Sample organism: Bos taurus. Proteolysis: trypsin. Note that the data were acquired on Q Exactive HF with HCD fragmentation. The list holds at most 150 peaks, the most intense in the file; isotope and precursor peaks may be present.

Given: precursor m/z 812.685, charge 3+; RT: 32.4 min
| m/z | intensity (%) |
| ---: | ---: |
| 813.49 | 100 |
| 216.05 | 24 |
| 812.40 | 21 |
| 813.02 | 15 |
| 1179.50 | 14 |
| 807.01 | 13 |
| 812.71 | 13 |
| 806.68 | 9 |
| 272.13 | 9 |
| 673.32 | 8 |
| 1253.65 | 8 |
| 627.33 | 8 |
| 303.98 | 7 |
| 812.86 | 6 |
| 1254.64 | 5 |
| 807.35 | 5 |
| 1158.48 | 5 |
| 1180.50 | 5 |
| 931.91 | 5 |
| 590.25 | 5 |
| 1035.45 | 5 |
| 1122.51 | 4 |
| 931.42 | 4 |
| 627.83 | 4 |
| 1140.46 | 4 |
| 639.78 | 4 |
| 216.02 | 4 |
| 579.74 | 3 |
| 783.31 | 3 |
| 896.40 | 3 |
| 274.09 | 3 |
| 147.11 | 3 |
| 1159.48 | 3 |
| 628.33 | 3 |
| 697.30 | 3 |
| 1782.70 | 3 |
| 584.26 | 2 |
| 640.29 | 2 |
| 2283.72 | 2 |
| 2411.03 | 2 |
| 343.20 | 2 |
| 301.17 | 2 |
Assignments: 147.11 (y1); 272.13 (internal-DVG); 579.74 (b10^2); 590.25 (y10^2); 639.78 (y11^2); 697.30 (y12^2); 783.31 (b7-18); 806.68 (precursor-18^3); 807.01 (precursor-18^3 isotope); 807.35 (precursor-18^3 2nd isotope); 896.40 (b8-18); 931.42 (y16^2); 1035.45 (y8); 1140.46 (b10-18); 1158.48 (b10); 1159.48 (b10 isotope); 1179.50 (y10); 1180.50 (y10 isotope)
Shortlist:
#1 ESDDKPEIEDVGSDEEEEEKK (prob. 90%)
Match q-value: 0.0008
Protein match: Heat shock protein HSP 90-alpha (HSP90AA1, Q76LV2)
Taxon: Bos taurus
Observed mass: 2435.033 Da